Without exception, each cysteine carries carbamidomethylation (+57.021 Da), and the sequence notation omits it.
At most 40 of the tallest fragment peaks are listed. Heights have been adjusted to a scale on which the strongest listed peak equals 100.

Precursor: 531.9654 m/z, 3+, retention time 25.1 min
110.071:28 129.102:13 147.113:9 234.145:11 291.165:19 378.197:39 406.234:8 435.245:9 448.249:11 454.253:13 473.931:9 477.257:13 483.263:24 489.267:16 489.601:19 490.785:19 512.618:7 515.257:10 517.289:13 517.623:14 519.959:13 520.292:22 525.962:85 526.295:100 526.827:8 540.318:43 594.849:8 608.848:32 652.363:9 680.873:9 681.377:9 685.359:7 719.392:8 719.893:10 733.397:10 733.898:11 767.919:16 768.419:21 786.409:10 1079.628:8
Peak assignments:
110.071 Imm-H
129.102 y(1)-H2O
147.113 y(1)
234.145 y(2)
291.165 y(3)
378.197 y(4)
490.785 b(9) 2+
515.257 y(5)
525.962 precursor-H2O 3+
526.295 precursor-H2O 3+ isotope
540.318 b(10) 2+
608.848 b(11) 2+
652.363 b(12) 2+
680.873 b(13) 2+
681.377 b(13) 2+ isotope
685.359 y(7)
719.392 y(14) 2+
719.893 y(14) 2+ isotope
786.409 y(8)
1079.628 b(10)
Possible identities:
* RPRPTTVTAVHSGSK (firm)
PTMs: none
Error: -0.2 ppm
Stretches of unproven order: P2-V7

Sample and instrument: Sample species: Homo sapiens. The peptides come from proteins digested with trypsin. The method of fragmentation was HCD.